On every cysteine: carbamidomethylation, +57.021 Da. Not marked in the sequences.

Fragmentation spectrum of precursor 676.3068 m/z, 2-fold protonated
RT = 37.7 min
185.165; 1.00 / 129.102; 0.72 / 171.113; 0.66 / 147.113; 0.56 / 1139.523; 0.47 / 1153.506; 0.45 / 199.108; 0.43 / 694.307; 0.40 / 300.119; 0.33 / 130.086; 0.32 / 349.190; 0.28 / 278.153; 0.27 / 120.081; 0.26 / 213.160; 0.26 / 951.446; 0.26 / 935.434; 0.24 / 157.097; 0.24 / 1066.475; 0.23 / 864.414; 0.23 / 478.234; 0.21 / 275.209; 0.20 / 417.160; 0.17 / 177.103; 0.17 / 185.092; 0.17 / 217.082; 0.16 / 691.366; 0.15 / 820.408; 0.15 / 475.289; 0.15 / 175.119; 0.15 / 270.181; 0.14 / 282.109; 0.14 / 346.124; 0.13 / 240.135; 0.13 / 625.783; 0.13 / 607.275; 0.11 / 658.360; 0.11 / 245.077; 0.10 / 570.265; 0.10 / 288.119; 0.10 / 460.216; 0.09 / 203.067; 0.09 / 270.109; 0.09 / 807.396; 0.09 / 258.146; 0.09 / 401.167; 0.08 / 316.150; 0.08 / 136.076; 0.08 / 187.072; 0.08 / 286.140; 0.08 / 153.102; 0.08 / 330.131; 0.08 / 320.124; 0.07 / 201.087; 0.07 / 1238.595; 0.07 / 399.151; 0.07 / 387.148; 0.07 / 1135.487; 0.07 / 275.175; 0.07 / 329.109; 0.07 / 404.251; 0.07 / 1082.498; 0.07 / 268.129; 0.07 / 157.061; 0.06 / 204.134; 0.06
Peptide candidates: {"TPSDSGLSEEAMK": "confident, 99%"}
Mass error: +1.3 ppm
Share of listed intensity explained: 59%
Organism: Treponema denticola
Observed mass: 1350.599 Da
Assignments:
* 147.113 = y1
* 278.153 = y2
* 349.190 = y3
* 478.234 = y4
* 607.275 = y5
* 694.307 = y6
* 807.396 = y7
* 864.414 = y8
* 951.446 = y9
* 1066.475 = y10
* 1153.506 = y11
* 625.783 = y12^2
* 199.108 = b2
* 286.140 = b3
* 401.167 = b4
* 129.102 = y1-H2O
* 130.086 = y1-NH3
* 1135.487 = y11-H2O
* 268.129 = b3-H2O
* 171.113 = a2
* 258.146 = a3
* 157.097 = int(PS-CO)
* 185.092 = int(PS)
* 201.087 = int(EA)
* 203.067 = int(SD)
* 217.082 = int(SE)
* 282.109 = int(PSD-H2O)
* 300.119 = int(PSD)
* 330.131 = int(EEA)
* 346.124 = int(SEE)
* 417.160 = int(SEEA)

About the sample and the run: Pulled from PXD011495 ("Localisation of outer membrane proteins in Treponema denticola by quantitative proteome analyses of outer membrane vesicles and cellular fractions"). The origin of the sample is Treponema denticola ATCC 35405. Recorded for this sample: strain: ATCC 35405. The sample was digested using trypsin. Data were collected with HCD fragmentation on Q Exactive.